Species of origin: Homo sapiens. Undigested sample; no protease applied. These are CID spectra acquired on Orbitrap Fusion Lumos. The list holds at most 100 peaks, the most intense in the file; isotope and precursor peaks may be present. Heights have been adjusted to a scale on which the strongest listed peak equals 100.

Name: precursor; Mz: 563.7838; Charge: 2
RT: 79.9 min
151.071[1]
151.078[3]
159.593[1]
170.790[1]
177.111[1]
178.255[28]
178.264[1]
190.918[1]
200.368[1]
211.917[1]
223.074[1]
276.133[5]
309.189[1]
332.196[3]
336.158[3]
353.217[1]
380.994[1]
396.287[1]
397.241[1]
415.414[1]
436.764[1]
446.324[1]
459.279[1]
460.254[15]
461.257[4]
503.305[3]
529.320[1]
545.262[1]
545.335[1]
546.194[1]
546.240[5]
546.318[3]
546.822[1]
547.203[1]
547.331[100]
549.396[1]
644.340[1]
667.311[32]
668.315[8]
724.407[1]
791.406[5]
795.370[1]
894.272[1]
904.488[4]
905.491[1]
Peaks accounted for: 223.074 y2, 332.196 b3, 336.158 y3, 460.254 b4, 461.257 b4 isotope, 644.340 b6, 667.311 y6, 668.315 y6 isotope, 791.406 b7, 795.370 y7, 904.488 b8, 905.491 b8 isotope
Likeliest peptide: ALFQPSFLGM(+15.99) 0.90
Modified residues: oxidation on M10
Formula: C53H79N11O14S
Matched intensity: 31%
Backbone bonds with an ion: 5 of 9
Precursor neutral mass: 1125.553 Da
Residues whose order the peaks leave open: A1-F3, P5-S6, G9-M10